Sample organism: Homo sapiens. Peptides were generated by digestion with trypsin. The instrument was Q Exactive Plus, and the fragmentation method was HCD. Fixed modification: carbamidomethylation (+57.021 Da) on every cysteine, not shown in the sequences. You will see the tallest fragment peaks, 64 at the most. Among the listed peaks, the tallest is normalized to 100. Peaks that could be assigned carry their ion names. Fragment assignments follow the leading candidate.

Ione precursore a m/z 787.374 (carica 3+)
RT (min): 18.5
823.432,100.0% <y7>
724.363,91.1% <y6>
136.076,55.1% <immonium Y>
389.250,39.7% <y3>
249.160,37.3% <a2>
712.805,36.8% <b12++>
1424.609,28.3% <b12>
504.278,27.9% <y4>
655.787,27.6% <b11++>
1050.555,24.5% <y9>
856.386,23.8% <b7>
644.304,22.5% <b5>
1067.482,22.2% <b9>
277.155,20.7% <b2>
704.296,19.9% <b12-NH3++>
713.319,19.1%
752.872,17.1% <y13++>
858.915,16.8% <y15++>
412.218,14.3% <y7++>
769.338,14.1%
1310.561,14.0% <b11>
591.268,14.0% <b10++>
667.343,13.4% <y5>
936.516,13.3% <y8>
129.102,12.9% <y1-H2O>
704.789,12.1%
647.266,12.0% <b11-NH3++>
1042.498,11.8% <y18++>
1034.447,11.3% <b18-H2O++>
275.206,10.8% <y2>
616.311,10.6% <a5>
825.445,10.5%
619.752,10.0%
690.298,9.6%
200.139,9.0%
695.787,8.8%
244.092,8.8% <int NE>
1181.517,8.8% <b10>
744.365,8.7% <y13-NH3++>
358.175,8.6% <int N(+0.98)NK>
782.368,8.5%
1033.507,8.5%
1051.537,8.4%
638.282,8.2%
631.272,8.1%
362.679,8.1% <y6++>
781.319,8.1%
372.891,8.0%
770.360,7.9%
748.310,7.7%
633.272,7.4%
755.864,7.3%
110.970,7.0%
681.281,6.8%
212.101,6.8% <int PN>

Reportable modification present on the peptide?
Yes, deamidation on N17.

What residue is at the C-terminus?
K = lysine.

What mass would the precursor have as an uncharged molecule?
That works out to 2359.100 Da: (m/z − 1.00728) × 3.

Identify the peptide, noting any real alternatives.
YLTEHPDPNNENIVGYN(+0.98)NKK, 90%; or YLTEHPDPNNENIVGYNN(+0.98)KK, 5%

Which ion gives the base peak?
The annotation at m/z 823.432 is y7, which stands for the last 7 residues (VGYNNKK), charge 1+.